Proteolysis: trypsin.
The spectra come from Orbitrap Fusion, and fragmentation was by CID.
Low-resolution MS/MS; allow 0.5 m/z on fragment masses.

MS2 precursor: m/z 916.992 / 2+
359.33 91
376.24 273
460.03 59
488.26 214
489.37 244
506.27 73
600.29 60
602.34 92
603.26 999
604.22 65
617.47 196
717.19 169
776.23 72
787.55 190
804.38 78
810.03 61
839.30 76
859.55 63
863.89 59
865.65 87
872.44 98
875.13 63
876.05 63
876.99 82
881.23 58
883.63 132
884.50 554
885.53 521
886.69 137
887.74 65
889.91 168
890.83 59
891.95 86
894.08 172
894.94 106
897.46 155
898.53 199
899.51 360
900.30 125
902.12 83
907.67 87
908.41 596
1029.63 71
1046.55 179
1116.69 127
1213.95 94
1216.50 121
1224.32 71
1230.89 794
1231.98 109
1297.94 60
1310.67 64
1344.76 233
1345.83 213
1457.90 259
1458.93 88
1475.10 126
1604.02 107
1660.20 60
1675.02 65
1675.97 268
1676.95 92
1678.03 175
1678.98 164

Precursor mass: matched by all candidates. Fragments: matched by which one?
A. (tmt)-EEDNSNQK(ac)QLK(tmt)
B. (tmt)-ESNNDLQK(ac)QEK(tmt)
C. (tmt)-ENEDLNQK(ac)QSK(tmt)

A. Matched b and y fragment ions: 17 for A, 5 for B and 9 for C.

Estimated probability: 99%
Marked peaks:
* 359.33 = b1
* 376.24 = y1
* 488.26 = b2
* 489.37 = y2
* 603.26 = b3
* 604.22 = b3 isotope
* 617.47 = y3
* 717.19 = b4
* 787.55 = y4
* 804.38 = b5
* 898.53 = y5-NH3
* 908.41 = parent-H2O 2+
* 1029.63 = y6
* 1046.55 = b7
* 1116.69 = y7
* 1216.50 = b8
* 1230.89 = y8
* 1231.98 = y8 isotope
* 1344.76 = b9
* 1457.90 = b10 or y10-NH3